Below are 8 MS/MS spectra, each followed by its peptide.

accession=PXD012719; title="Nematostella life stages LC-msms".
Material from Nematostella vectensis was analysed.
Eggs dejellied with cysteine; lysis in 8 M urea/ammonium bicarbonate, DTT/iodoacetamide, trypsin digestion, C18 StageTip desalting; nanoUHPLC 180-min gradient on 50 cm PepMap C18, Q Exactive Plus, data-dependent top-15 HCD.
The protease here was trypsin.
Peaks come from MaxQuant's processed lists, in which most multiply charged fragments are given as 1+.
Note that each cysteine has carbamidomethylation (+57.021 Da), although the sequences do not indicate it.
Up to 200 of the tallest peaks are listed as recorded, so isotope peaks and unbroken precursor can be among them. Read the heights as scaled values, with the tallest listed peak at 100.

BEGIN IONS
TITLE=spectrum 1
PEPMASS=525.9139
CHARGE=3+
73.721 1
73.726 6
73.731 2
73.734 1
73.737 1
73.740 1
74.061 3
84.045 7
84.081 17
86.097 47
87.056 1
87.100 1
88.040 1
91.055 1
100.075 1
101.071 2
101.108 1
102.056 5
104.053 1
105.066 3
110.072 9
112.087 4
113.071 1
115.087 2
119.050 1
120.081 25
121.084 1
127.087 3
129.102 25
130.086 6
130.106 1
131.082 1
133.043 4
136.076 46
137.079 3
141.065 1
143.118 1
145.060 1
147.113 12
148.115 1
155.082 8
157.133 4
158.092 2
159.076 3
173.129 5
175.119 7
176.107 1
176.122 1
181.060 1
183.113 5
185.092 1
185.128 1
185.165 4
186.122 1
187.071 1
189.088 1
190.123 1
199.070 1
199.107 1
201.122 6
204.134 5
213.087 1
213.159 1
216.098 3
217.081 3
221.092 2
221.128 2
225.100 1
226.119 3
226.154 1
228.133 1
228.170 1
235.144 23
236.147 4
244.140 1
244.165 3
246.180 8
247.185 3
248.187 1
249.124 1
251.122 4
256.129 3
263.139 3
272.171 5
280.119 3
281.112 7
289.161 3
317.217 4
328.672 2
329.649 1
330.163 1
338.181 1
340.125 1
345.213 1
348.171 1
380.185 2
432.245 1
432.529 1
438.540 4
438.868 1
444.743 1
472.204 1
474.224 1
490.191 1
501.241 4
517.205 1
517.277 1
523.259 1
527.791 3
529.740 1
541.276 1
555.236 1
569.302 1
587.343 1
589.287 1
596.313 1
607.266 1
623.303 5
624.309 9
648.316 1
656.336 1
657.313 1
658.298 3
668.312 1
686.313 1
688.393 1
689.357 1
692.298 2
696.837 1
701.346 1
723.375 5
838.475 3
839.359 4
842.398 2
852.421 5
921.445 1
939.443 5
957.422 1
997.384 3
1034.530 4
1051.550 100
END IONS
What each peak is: y1 +K = 147.113 | y2 +G = 204.134 | y3 +L = 317.217 | y4 +D = 432.245 | y5 +H = 569.302 | y6 +S = 656.336 | y6(2+) = 328.672 | y8 +AD = 842.398 | y9 +D = 957.422 | y10(2+) +T = 529.740 | y13(3+) +PGT = 438.540 | b2 +YV = 263.139 | y1-H2O = 129.102 | y1-NH3 = 130.086 | y2-H2O = 186.122 | a2 = 235.144 | internal PGT = 256.129 | internal DSH = 340.125 | internal PGTTD = 472.204 | imm T = 74.061 | imm K-NH3 = 84.081 | imm L/I = 86.097 | imm D = 88.040 | imm K = 101.108 | imm H = 110.072 | imm Y = 136.076 | imm L/I M+1 = 87.100 | y1-H2O M+1 = 130.106 | imm Y M+1 = 137.079 | y1 M+1 = 148.115 | a2 M+1 = 236.147
Leading candidate: YVPGTTDADSHDLGK - 0.99
Explained intensity: 39%
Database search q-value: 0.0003

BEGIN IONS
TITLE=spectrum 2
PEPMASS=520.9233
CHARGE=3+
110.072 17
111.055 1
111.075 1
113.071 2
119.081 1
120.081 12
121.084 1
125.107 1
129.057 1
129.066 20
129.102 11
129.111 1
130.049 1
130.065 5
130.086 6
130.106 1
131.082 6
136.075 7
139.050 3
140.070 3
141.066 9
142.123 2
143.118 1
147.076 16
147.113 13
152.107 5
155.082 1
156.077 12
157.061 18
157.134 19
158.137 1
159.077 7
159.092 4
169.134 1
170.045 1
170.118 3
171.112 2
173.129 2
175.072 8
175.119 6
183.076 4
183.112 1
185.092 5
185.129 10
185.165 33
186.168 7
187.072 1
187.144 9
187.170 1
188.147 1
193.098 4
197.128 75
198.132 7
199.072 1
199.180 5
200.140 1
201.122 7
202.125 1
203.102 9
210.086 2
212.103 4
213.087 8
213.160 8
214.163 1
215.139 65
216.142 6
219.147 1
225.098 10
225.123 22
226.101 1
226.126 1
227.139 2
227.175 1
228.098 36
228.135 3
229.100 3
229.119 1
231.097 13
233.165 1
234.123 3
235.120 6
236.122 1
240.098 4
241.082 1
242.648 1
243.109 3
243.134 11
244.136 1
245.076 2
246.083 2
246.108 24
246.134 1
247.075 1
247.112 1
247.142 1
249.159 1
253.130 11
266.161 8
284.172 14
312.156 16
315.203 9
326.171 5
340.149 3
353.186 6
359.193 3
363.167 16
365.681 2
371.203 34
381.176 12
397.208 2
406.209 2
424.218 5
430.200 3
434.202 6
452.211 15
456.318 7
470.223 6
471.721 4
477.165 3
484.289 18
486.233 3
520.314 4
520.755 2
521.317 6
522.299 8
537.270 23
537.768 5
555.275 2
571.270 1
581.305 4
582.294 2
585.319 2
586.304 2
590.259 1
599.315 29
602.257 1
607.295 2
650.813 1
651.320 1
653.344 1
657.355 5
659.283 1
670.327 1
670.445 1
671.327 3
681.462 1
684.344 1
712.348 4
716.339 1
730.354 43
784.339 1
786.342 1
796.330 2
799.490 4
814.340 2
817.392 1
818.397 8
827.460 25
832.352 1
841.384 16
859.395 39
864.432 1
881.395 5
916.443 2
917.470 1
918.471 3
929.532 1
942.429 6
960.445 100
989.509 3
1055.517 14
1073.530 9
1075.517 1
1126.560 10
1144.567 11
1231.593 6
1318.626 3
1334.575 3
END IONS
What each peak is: y1 +K = 147.113 | y2 +H = 284.172 | y3 +S = 371.203 | y4 +I = 484.289 | y4(2+) = 242.648 | y5 +D = 599.315 | y6 +M = 730.354 | y6(2+) = 365.681 | y7 +E = 859.395 | y7(2+) = 430.200 | y8 +T = 960.445 | y9 +L = 1073.530 | y9(2+) = 537.270 | y10 +A = 1144.567 | y11 +S = 1231.593 | y12 +S = 1318.626 | b2 +EL = 243.134 | y1-H2O = 129.102 | y1-NH3 = 130.086 | y2-H2O = 266.161 | y5-H2O = 581.305 | y6-H2O = 712.348 | y7-H2O = 841.384 | y8-H2O = 942.429 | y8-H2O(2+) = 471.721 | y9-H2O = 1055.517 | y10-H2O = 1126.560 | y11-H2O(2+) = 607.295 | y12-H2O(2+) = 650.813 | b2-H2O = 225.123 | b3-H2O = 312.156 | b5-H2O = 470.223 | a2 = 215.139 | internal SA-CO = 131.082 | internal SA-H2O = 141.066 | internal SS-CO = 147.076 | internal SS-H2O = 157.061 | internal AL-CO = 157.134 | internal SA = 159.077 | internal LS-CO = 173.129 | internal SS = 175.072 | internal LS-H2O = 183.112 | internal AL = 185.129 | internal LS = 201.122 | internal TE-CO = 203.102 | internal TE-H2O = 213.087 | internal SH = 225.098 | internal SSA-H2O = 228.098 | internal DI = 229.119 | internal TE = 231.097 | internal SSA = 246.108 | internal MD = 247.075 | internal LSSA = 359.193 | internal TEMD = 477.165 | imm H = 110.072 | imm H M+1 = 111.075 | internal AL-CO M+1 = 158.137 | internal LS M+1 = 202.125 | a2 M+1 = 216.142 | internal SH M+1 = 226.101 | b2-H2O M+1 = 226.126 | internal SSA-H2O M+1 = 229.100 | b2 M+1 = 244.136 | internal SSA M+1 = 247.112 | y9(2+) M+1 = 537.768 | y12-H2O(2+) M+1 = 651.320
Leading candidate: ELSSALTEMDISHK - 0.99
Explained intensity: 61%
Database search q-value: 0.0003

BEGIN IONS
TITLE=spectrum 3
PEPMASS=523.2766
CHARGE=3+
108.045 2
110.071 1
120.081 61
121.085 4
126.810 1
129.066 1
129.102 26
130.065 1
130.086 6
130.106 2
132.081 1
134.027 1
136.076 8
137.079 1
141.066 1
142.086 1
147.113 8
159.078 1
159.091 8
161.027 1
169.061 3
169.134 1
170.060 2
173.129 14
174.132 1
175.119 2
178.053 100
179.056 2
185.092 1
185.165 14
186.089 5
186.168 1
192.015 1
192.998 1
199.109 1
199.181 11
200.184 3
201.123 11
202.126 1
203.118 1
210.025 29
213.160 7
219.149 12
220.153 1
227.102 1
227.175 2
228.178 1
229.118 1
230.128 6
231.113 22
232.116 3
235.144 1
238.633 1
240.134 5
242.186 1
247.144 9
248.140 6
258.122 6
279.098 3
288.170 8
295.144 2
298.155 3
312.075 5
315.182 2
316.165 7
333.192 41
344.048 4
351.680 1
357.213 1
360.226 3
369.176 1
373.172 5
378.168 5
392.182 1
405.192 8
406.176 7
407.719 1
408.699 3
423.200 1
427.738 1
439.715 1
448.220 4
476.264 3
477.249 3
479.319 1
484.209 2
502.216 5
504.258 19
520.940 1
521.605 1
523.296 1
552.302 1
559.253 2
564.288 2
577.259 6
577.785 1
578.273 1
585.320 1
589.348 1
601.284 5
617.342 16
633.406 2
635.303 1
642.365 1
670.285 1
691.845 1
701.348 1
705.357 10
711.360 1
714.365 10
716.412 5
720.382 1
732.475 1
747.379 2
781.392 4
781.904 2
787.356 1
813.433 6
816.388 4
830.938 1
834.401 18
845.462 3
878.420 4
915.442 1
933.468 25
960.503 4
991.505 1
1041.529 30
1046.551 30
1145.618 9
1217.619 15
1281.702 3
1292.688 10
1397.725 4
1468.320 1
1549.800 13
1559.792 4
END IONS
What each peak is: y1 +K = 147.113 | y2 +W = 333.192 | y3 +D = 448.220 | y4 +E = 577.259 | y5 +K = 705.357 | y6 +E = 834.401 | y7 +V = 933.468 | y8 +L = 1046.551 | y9 +V = 1145.618 | y10 +F = 1292.688 | y11(2+) +F = 720.382 | b3 +QFF = 423.200 | b11(2+) = 711.360 | y1-H2O = 129.102 | y1-NH3 = 130.086 | y2-H2O = 315.182 | y2-NH3 = 316.165 | y4-H2O = 559.253 | y6-H2O = 816.388 | y6-H2O(2+) = 408.699 | b2-H2O = 258.122 | b3-H2O = 405.192 | b3-NH3 = 406.176 | b4-H2O = 504.258 | b5-H2O = 617.342 | b6-H2O = 716.412 | b7-H2O = 845.462 | b10-H2O = 1217.619 | a2 = 248.140 | internal VL-CO = 185.165 | internal VE-CO = 201.123 | internal VL = 213.160 | internal FV-CO = 219.149 | internal VE = 229.118 | internal FV = 247.144 | internal FF = 295.144 | internal VEK = 357.213 | internal FVL = 360.226 | internal KED = 373.172 | internal EKED = 502.216 | imm F = 120.081 | imm W = 159.091 | imm F M+1 = 121.085 | y1-H2O M+1 = 130.106 | internal VL-CO M+1 = 186.168 | internal VE-CO M+1 = 202.126 | internal FV-CO M+1 = 220.153
Leading candidate: QFFVLVEKEDWK - 0.99
Explained intensity: 53%
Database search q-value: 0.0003

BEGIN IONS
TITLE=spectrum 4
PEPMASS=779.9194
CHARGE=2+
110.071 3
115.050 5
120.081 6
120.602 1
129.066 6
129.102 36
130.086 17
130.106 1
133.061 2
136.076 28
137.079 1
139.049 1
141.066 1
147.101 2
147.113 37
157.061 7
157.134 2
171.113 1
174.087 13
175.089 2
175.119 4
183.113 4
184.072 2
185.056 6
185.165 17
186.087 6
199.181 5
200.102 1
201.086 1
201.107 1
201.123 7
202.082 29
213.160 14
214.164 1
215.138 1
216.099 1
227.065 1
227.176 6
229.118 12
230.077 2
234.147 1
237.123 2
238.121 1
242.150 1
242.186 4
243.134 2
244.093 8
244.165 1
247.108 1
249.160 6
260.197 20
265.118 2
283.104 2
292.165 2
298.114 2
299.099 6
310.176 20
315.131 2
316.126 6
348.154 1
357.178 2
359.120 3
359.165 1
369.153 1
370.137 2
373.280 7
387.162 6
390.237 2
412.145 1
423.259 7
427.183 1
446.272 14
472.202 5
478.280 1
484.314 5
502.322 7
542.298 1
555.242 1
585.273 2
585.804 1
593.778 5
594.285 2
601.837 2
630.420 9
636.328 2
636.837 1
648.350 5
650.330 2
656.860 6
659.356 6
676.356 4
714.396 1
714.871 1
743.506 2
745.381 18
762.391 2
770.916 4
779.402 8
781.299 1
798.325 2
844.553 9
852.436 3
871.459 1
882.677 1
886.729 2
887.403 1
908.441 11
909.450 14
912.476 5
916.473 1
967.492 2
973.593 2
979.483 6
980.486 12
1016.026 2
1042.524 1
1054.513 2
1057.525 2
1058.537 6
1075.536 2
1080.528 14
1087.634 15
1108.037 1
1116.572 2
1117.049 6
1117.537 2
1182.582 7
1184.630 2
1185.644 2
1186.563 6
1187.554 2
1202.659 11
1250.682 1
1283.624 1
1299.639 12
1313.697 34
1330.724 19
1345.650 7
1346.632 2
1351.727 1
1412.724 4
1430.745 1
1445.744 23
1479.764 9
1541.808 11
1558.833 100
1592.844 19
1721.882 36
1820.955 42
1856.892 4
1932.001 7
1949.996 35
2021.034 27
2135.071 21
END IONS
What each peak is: y1 +K = 147.113 | y2 +L = 260.197 | y3 +I = 373.280 | y4 +E = 502.322 | y5 +K = 630.420 | y6 +L = 743.506 | y7 +T = 844.553 | y8 +E = 973.593 | y9 +N = 1087.634 | y10 +D = 1202.659 | y10(2+) = 601.837 | y11 +Q = 1330.724 | y12 +D = 1445.744 | b2 +LD = 229.118 | b3 +Q = 357.178 | b4 +D = 472.202 | b9 = 1057.525 | b10 +E = 1186.563 | b10(2+) = 593.778 | b11 +I = 1299.639 | b11(2+) = 650.330 | b12 +L = 1412.724 | y1-H2O = 129.102 | y1-NH3 = 130.086 | y2-H2O = 242.186 | y4-H2O = 484.314 | y10-NH3 = 1185.644 | y11-NH3 = 1313.697 | y11-H2O(2+) = 656.860 | y12-NH3(2+) = 714.871 | b7-H2O = 798.325 | b10-NH3(2+) = 585.273 | a2 = 201.123 | p-H2O(2+) = 770.916 | p = 1558.833 | internal DQD = 359.120 | y1-H2O M+1 = 130.106 | b10(2+) M+1 = 594.285
Leading candidate: LDQDNETLKEILK - 0.99
Explained intensity: 39%
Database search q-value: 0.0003

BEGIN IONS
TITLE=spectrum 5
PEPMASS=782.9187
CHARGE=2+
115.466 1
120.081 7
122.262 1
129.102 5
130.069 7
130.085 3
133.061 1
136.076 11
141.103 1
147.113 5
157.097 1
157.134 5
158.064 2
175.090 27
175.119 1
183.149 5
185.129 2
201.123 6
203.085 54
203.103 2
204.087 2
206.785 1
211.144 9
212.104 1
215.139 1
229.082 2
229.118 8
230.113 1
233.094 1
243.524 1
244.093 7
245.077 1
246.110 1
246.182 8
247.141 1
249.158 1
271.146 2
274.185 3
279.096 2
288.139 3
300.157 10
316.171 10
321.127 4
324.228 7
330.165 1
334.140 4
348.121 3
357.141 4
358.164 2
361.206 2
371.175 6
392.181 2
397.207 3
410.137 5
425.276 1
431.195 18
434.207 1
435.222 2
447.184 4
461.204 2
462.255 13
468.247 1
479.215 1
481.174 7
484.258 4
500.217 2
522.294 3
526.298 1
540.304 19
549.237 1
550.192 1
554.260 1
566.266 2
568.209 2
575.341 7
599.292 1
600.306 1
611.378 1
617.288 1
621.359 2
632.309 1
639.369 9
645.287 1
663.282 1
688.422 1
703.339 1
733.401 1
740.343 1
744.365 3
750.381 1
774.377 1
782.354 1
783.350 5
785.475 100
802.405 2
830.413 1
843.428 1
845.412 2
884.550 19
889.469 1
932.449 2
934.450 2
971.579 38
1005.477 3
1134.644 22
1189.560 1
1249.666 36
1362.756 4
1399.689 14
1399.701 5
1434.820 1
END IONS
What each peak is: y1 +K = 147.113 | y2 +V = 246.182 | y3 +D = 361.206 | y4 +T = 462.255 | y5 +I = 575.341 | y6 +L = 688.422 | y7 +P = 785.475 | y8 +V = 884.550 | y9 +S = 971.579 | y10 +Y = 1134.644 | y11 +D = 1249.666 | y12 +I = 1362.756 | b2 +MA = 203.085 | b3 +I = 316.171 | b4 +D = 431.195 | y1-H2O = 129.102 | y1-NH3 = 130.085 | b6-H2O = 663.282 | a2 = 175.090 | internal AI-CO = 157.134 | internal PL-CO = 183.149 | internal AI = 185.129 | internal ID-CO = 201.123 | internal PL = 211.144 | internal IT = 215.139 | internal ID = 229.118 | internal DY = 279.096 | internal AID = 300.157 | internal PLI = 324.228 | internal ITD = 330.165 | internal IDY = 392.181 | internal PLIT = 425.276 | internal IDYS = 479.215 | internal PLITD = 540.304 | internal PLITDV = 639.369 | imm Y = 136.076 | b2 M+1 = 204.087
Leading candidate: MAIDYSVPLITDVK - 0.99
Explained intensity: 73%
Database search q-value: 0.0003

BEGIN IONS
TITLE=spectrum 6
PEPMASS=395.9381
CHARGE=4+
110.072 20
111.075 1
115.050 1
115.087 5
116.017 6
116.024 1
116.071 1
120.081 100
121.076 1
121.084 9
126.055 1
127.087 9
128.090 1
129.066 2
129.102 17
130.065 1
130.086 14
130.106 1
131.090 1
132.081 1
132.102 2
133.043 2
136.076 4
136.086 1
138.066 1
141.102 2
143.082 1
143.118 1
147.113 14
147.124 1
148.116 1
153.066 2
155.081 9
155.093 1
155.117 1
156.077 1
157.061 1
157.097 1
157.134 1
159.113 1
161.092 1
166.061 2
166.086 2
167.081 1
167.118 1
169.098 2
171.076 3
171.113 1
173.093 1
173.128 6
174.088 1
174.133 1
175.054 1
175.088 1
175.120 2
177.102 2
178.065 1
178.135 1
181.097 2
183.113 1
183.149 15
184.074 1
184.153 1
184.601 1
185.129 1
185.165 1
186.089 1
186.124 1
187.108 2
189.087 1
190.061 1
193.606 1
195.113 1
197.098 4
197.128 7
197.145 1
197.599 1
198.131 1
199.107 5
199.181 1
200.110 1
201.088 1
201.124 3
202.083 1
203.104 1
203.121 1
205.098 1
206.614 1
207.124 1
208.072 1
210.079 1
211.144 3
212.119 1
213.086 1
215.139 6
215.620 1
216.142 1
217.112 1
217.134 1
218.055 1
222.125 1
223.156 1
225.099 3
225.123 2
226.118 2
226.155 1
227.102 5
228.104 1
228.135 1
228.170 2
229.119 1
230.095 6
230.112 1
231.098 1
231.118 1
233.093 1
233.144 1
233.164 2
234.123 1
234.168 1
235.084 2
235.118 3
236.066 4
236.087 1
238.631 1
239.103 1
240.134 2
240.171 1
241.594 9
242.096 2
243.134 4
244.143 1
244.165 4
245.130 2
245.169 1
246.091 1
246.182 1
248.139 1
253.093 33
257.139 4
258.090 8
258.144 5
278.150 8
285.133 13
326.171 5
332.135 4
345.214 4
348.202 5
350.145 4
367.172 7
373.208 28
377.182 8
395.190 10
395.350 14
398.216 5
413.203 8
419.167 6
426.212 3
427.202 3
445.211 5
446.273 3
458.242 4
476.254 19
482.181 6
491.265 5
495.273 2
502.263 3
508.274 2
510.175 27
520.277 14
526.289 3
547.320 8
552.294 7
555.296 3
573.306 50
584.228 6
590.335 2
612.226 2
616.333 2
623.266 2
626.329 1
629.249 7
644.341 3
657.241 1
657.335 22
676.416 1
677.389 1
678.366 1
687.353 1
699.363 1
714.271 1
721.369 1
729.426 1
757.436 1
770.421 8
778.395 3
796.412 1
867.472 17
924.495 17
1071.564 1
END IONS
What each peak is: y1 +K = 147.113 | y3 +PE = 373.208 | y3(2+) = 187.108 | y4 +F = 520.277 | y5 +H = 657.335 | y6 +I = 770.421 | y7 +P = 867.472 | y8 +G = 924.495 | y9 +F = 1071.564 | b2 +DH = 253.093 | b3 +P = 350.145 | b4 +C = 510.175 | b5 +F = 657.241 | b6 +G = 714.271 | y1-H2O = 129.102 | y1-NH3 = 130.086 | y2-H2O = 258.144 | y4-H2O = 502.263 | b2-H2O = 235.084 | b3-H2O = 332.135 | a2 = 225.099 | a4 = 482.181 | a5 = 629.249 | internal GP-CO = 127.087 | internal GP = 155.081 | internal FG-CO = 177.102 | internal PI-CO = 183.149 | internal PE-CO = 199.107 | internal FG = 205.098 | internal HP-CO = 207.124 | internal PI = 211.144 | internal FP-CO = 217.134 | internal PE = 227.102 | internal PC-CO = 230.095 | internal HP = 235.118 | internal FP = 245.130 | internal HF-CO = 257.139 | internal PC = 258.090 | internal HF = 285.133 | internal PIH = 348.202 | internal IHF = 398.216 | internal PIHF = 495.273 | internal PIHFPE = 721.369 | imm H = 110.072 | imm F = 120.081 | imm C(cam) = 133.043 | imm H M+1 = 111.075 | imm F M+1 = 121.084 | internal GP-CO M+1 = 128.090 | y1-H2O M+1 = 130.106 | y1-NH3 M+1 = 131.090 | y1 M+1 = 148.116 | internal PI-CO M+1 = 184.153 | internal PE-CO M+1 = 200.110 | internal PE M+1 = 228.104 | internal PC-CO M+1 = 231.098 | b2-H2O M+1 = 236.087
Leading candidate: DHPCFGPIHFPEK - 0.99
Explained intensity: 58%
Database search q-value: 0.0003

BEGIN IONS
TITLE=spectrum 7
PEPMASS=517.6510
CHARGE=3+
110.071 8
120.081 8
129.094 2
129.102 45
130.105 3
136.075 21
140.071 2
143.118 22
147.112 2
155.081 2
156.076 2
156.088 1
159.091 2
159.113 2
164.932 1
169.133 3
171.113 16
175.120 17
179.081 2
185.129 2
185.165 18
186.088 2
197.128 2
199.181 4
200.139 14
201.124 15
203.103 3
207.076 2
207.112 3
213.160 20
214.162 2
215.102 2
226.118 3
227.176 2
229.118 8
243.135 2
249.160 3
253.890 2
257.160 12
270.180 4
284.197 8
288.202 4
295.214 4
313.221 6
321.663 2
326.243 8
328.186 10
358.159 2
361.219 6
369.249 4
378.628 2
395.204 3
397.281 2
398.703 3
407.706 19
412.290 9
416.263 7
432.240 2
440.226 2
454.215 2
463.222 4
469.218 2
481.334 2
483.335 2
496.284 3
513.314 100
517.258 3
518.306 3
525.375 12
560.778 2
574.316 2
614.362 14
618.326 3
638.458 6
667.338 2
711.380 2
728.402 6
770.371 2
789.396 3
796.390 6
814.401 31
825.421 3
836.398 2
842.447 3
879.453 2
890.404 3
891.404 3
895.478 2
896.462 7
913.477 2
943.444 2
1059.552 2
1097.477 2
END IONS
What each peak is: y1 +R = 175.120 | y2 +L = 288.202 | y3 +Q = 416.263 | y4 +P = 513.314 | y4(2+) = 257.160 | y5 +T = 614.362 | y6 +N = 728.402 | y7 +N = 842.447 | y8 +A = 913.477 | b2 +AK = 200.139 | b3 +L = 313.221 | b4 +V = 412.290 | b5 +I = 525.375 | b6 +I = 638.458 | y4-NH3 = 496.284 | y6-NH3 = 711.380 | y7-NH3 = 825.421 | y8-H2O = 895.478 | y8-NH3 = 896.462 | b3-H2O = 295.214 | internal LVI = 326.243 | internal VIIA = 397.281
Leading candidate: AKLVIIANNTPQLR - 0.99
Explained intensity: 39%
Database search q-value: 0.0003

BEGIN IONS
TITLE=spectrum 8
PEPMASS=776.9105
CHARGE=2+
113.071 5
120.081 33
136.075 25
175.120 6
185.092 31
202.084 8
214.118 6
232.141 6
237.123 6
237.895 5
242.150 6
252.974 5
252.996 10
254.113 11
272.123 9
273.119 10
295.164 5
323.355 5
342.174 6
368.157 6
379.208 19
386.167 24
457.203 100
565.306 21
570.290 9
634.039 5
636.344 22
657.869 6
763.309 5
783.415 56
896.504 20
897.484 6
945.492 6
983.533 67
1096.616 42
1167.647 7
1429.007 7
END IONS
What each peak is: y1 +R = 175.120 | y2 +G = 232.141 | y3 +F = 379.208 | y5 +SV = 565.306 | y6 +A = 636.344 | y7 +F = 783.415 | y8 +L = 896.504 | y9 +S = 983.533 | y10 +L = 1096.616 | y11 +A = 1167.647 | b2 +(ac)-AA = 185.092 | b3 +S = 272.123 | b4 +N = 386.167 | b5 +A = 457.203 | b6 +L = 570.290 | b3-H2O = 254.113 | b4-H2O = 368.157 | internal SN = 202.084 | internal ASN = 273.119 | imm F = 120.081
Leading candidate: (ac)-AASNALSLFASVFGR - 0.99
Explained intensity: 81%
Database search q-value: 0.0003